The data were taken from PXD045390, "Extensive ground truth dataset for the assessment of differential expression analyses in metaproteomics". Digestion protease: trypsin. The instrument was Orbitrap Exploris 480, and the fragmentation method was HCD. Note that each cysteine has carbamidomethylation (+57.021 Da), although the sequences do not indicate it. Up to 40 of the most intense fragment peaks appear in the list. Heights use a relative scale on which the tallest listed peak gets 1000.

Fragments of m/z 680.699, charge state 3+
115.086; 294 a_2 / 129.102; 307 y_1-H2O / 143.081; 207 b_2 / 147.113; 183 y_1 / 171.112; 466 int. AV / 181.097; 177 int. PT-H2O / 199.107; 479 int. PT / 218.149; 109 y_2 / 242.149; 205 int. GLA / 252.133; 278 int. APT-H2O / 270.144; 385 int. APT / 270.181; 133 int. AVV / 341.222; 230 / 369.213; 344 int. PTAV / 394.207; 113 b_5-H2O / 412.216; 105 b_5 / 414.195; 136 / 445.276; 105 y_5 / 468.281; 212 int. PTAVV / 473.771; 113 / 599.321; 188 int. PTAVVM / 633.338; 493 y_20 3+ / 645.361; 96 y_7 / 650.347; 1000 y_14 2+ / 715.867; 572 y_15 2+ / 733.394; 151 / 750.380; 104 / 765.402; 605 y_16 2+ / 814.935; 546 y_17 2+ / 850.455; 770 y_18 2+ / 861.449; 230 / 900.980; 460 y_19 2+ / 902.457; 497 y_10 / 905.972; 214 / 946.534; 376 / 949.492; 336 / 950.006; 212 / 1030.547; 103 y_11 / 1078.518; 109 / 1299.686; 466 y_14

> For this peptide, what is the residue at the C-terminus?
It is lysine (K).

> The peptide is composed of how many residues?
A total of 22 residues.

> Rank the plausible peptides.
AAPTAVVMPATKGEAAEGGLAK
P(correct): 0.99